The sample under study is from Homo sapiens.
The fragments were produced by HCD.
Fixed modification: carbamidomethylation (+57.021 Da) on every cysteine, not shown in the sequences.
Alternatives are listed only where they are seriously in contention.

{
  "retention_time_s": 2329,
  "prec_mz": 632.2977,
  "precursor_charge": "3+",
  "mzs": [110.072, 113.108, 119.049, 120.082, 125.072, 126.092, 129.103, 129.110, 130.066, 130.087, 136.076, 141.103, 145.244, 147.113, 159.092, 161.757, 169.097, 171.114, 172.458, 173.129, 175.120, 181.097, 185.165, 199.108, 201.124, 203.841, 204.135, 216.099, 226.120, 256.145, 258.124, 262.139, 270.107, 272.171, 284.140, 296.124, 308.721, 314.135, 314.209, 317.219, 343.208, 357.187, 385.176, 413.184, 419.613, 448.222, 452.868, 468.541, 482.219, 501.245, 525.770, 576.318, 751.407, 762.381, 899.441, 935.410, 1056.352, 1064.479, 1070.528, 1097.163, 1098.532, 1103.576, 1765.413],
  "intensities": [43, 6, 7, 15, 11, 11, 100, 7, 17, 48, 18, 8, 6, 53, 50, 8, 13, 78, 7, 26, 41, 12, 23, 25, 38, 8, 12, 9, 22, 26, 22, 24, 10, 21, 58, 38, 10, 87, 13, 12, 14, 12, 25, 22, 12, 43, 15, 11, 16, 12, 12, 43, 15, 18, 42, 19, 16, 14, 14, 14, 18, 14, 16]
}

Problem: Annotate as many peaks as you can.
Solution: {"immonium H": 110.072, "y1-18": 129.103, "y1-17": 130.087, "int. AP-28": 141.103, "y1": 147.113, "immonium W": 159.092, "int. AP": 169.097, "a2": 171.114, "b2-18": 181.097, "b2": 199.108, "y3-17(2+)": 216.099, "int. PW-28": 256.145, "y2": 262.139, "int. PW": 284.140, "b3-18": 296.124, "b3": 314.135, "b4": 385.176, "int. PWE": 413.184, "y3": 448.222, "b5": 482.219, "int. ADKW": 501.245, "y4": 576.318, "y6": 762.381, "y7": 899.441, "y9": 1098.532}

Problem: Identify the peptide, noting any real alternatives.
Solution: {"PTDAPWEAQHADKWDK": "99%"}

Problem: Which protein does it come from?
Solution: Amine oxidase [flavin-containing] A (MAOA, P21397), residues 139 to 154.

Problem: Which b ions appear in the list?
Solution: b2, b3, b4 and b5.